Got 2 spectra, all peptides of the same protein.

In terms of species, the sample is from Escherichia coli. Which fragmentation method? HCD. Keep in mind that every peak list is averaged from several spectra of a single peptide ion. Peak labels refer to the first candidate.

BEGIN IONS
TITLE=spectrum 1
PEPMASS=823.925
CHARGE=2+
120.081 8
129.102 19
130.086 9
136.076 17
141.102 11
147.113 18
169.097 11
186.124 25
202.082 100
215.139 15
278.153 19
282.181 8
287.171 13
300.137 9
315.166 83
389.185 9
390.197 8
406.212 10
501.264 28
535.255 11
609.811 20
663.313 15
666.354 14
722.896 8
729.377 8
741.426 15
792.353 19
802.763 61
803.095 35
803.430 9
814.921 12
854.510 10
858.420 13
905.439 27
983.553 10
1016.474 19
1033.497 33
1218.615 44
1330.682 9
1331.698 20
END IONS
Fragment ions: y1-H2O 129.10; y1-NH3 130.09; y1 147.11; b2 202.08; y2 278.15; a3 287.17; b3 315.17; y3-NH3 389.19; y3 406.21; y4 535.26; y5 663.31; y6 792.35; parent-H2O^2+ 814.92; y7 905.44; y8-NH3 1016.47; y8 1033.50
ID: SNIIK[+58.0055]QLEQEQMK (0.99)

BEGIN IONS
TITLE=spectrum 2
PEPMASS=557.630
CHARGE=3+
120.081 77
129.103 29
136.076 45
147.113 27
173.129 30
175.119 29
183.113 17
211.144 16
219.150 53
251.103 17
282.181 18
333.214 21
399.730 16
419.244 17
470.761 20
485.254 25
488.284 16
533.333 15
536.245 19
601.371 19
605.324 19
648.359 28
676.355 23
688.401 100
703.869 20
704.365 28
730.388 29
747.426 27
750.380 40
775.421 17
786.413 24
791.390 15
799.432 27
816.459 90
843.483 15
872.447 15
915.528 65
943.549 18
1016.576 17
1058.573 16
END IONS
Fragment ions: imm(F) 120.08; y1-H2O 129.10; y1 147.11; a2 219.15; y3 333.21; y5 533.33; y6 648.36; y13-H2O^2+ 703.87; y13-H2O^2+ iso1 704.37; y7 747.43; y14^2+ 786.41; y9 943.55; y10 1058.57
ID: VFQTHS[+27.9949]PVVDSISVK (0.90) / VFQT[+27.9949]HSPVVDSISVK (0.05)
The fragments leave the site open.

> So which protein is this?
Large ribosomal subunit protein bL19 (rplS, P0A7K6).

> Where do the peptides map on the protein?
SNIIKQLEQEQMK (2-14), VFQTHSPVVDSISVK (73-87).

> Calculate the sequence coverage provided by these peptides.
A total of 28 of 115 residues (24%).